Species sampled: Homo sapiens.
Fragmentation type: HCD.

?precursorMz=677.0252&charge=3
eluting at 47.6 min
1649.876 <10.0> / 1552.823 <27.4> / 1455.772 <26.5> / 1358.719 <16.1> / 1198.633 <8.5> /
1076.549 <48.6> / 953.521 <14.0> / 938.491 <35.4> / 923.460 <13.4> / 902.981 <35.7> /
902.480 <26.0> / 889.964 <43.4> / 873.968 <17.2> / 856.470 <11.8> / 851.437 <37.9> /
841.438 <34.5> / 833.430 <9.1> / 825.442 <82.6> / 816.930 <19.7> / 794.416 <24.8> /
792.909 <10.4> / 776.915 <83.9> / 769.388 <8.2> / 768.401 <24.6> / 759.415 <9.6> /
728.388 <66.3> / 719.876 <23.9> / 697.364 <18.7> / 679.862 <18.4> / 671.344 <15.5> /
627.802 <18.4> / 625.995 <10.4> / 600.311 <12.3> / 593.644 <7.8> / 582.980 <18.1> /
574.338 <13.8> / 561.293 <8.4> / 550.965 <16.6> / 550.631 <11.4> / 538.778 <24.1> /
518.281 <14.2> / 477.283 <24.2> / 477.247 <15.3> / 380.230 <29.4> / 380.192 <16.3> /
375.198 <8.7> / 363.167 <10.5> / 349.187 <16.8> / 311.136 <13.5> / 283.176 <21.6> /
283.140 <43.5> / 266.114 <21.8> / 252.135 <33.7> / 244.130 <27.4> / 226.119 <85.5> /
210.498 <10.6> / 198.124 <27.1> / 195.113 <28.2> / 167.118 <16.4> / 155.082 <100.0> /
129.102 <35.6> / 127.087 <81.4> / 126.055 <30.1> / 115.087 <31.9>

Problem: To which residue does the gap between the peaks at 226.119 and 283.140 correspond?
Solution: The gap equals 57.021 and corresponds to glycine (G), which has a residue mass of 57.021.

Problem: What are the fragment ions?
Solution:
- y4, 375.198
- y5²⁺, 252.135
- y6, 600.311
- y7, 697.364
- y7²⁺, 349.187
- y8, 794.416
- y9, 851.437
- y11, 1076.549
- y11²⁺, 538.778
- y14, 1358.719
- y14²⁺, 679.862
- y15, 1455.772
- y15²⁺, 728.388
- y16, 1552.823
- y16²⁺, 776.915
- y17, 1649.876
- y18²⁺, 873.968
- y18³⁺, 582.980
- y19²⁺, 902.480
- b2, 226.119
- b3, 283.140
- b4, 380.192
- b5, 477.247
- b8, 768.401
- b10, 953.521
- y1-H2O, 129.102
- y2-NH3, 244.130
- y15-NH3²⁺, 719.876
- y17-NH3²⁺, 816.930
- b3-NH3, 266.114
- b4-NH3, 363.167
- a2, 198.124
- int. GP-CO, 127.087
- int. GP, 155.082
- int. PP-CO, 167.118
- int. PP, 195.113
- int. PGK, 283.176
- int. PPGK, 380.230
- int. PPPGK, 477.283
- int. PPPPGK, 574.338
- y19²⁺+i, 902.981

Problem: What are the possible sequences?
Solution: PQGPPPPPGKPQGPPPQGGNK
Assignment confidence: 99%